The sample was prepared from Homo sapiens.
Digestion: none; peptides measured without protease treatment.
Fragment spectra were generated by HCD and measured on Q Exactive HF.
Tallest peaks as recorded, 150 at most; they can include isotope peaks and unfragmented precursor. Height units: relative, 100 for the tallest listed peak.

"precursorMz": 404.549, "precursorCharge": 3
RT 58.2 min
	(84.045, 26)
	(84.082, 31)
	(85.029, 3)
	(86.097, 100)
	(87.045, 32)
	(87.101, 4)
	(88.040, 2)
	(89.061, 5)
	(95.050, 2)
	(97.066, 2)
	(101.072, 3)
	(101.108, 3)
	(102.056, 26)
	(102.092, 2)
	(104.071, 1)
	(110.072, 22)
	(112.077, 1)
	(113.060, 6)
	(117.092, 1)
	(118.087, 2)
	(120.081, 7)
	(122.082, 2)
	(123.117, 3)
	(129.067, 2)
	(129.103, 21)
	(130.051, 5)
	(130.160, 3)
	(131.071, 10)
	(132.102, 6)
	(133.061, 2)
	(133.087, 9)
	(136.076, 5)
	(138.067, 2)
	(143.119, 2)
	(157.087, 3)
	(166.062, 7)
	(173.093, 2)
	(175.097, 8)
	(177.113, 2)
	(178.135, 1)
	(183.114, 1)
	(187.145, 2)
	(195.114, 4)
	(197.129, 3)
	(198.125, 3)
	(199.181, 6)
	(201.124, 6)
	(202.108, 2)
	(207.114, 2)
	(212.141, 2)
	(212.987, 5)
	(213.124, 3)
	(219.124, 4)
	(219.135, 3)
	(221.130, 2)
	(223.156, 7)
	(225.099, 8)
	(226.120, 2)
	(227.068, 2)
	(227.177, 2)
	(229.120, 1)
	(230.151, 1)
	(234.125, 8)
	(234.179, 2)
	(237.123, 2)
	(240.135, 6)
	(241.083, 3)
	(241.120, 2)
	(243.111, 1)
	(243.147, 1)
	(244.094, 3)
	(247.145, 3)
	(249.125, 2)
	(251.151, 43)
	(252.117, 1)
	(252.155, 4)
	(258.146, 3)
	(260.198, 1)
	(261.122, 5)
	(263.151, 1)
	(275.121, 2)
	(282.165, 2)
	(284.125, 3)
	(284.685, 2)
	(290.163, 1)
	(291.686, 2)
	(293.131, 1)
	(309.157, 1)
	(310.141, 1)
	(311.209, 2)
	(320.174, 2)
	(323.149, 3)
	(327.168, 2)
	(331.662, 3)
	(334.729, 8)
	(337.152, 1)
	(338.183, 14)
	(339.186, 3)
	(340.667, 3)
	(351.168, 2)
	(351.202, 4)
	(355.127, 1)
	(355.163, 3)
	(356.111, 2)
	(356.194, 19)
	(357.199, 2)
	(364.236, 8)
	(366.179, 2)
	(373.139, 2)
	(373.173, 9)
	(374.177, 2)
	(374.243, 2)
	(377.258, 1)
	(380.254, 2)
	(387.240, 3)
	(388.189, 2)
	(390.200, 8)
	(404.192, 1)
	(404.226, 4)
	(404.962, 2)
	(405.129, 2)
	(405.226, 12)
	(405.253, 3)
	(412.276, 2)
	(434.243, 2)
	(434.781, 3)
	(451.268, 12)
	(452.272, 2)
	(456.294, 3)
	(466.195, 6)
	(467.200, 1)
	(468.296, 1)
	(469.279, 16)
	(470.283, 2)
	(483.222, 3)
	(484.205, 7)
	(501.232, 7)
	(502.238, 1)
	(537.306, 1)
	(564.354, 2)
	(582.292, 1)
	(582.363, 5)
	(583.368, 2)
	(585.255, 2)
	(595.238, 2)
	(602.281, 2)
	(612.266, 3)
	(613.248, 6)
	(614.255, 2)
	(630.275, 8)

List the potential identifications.
KEDQEILHSL - secure

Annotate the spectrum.
84.045 imm(E-H2O)
84.082 imm(K-NH3)
86.097 imm(L/I)
87.101 imm(L/I) isotope
88.040 imm(D)
101.072 imm(Q)
101.108 a1
102.056 imm(E)
110.072 imm(H)
132.102 y1
201.124 y2-H2O
219.135 y2
230.151 a2
240.135 b2-H2O
241.120 b2-NH3
258.146 b2
291.686 y5 2+
338.183 y3-H2O
339.186 y3-H2O isotope
355.127 internal EDQ-H2O
355.163 b3-H2O
356.194 y3
357.199 y3 isotope
364.236 internal ILH
373.139 internal EDQ
373.173 b3
374.177 b3 isotope
451.268 y4-H2O
452.272 y4-H2O isotope
469.279 y4
470.283 y4 isotope
483.222 b4-H2O
484.205 b4-NH3
501.232 b4
502.238 b4 isotope
564.354 y5-H2O
582.363 y5
583.368 y5 isotope
602.281 a5
612.266 b5-H2O
613.248 b5-NH3
614.255 b5-NH3 isotope
630.275 b5